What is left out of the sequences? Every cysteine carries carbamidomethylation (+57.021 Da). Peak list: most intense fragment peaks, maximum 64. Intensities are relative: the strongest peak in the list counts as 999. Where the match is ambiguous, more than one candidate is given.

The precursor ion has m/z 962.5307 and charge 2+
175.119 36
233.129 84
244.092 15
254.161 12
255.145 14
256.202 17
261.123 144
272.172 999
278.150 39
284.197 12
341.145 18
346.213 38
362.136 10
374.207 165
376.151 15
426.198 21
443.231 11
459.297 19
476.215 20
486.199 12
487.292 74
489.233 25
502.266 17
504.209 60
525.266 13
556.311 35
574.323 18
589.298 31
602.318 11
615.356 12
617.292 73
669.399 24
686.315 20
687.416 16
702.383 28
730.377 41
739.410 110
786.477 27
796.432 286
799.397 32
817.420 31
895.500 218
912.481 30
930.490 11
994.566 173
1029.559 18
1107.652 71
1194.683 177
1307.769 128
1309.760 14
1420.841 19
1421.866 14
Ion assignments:
y1 +R	175.119
y2 +P	272.172
y7	739.410
y8 +G	796.432
y9 +V	895.500
y10 +V	994.566
y11 +L	1107.652
y12 +S	1194.683
y13 +L	1307.769
y14 +I	1420.841
b3 +DGA	244.092
b4 +P	341.145
b5 +Y	504.209
b6 +I	617.292
b7 +L	730.377
b9 +SL	930.490
b10 +V	1029.559
y2-H2O	254.161
y2-NH3	255.145
b5-H2O	486.199
b8-H2O	799.397
b9-H2O	912.481
a5	476.215
a6	589.298
a7	702.383
internal PY-CO	233.129
internal PY	261.123
internal PYI	374.207
internal PYIL	487.292
internal PYILS	574.323
Assignment: DGAPYILSLVVGPALADPR [99%]
Mods: none; Monoisotopic mass: 1923.0466 Da; Explained intensity: 88%; Backbone bonds with an ion: 12 of 18; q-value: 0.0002; Protein match: Stress-response A/B barrel domain-containing protein (BJF96_g3860, A0A2J8EEQ1); Protein's organism: Verticillium dahliae

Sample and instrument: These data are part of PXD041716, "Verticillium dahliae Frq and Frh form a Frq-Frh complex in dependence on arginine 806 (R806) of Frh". The sample was prepared from Verticillium dahliae JR2. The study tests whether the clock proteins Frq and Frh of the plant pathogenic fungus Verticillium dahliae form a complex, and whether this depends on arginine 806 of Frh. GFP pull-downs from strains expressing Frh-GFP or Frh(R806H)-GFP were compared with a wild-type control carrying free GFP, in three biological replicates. The sample: strain: JR2; material: mycelium; medium: simulated xylem medium; time: 2 days; extract: GFP pull-down eluate. The peptides result from digestion with trypsin. Spectra from Q Exactive HF. The peak lists were processed by MaxQuant, which moves fragments of known charge to their 1+ m/z.